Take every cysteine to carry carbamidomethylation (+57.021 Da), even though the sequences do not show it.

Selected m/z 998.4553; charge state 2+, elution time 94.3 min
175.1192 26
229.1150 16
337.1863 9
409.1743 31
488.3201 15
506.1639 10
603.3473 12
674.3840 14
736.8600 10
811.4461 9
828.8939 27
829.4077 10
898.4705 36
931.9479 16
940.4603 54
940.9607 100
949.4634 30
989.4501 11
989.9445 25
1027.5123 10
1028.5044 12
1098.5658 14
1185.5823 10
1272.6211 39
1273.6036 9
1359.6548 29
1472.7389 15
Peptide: QLS(ph)DLSSSAESHADTVIR
Confidence in the match: 99%
Other contenders: -
Mods: phosphorylation on S3 | Chemical formula: C78H131N24O35P | Theoretical neutral mass: 1994.8946 Da | Precursor error: +0.7 ppm | Explained intensity: 55% | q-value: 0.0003 | Species: Caenorhabditis elegans | Measured neutral mass: 1994.896 Da
Interpreted peaks:
| m/z | ion |
|---|---|
| 175.1192 | y1 |
| 488.3201 | y4 |
| 506.1639 | b4-18 |
| 603.3473 | y5 |
| 674.3840 | y6 |
| 811.4461 | y7 |
| 828.8939 | y16-98(2+) |
| 898.4705 | y8 |
| 949.4634 | precursor-98(2+) |
| 989.4501 | precursor-18(2+) |
| 989.9445 | precursor-17(2+) |
| 1027.5123 | y9 |
| 1098.5658 | y10 |
| 1185.5823 | y11 |
| 1272.6211 | y12 |
| 1359.6548 | y13 |
| 1472.7389 | y14 |

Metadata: The sample was taken from Caenorhabditis elegans. Conditions of this sample: material: whole animals, neuronal proteins labelled by TurboID; genotype: pan-neuronal pkc-1(A160E) gain of function; pan-neuronal TurboID; time: young adult; extract: streptavidin-enriched proteins, phosphopeptides. The digesting enzyme was trypsin. Data were collected with HCD fragmentation on Q Exactive HF.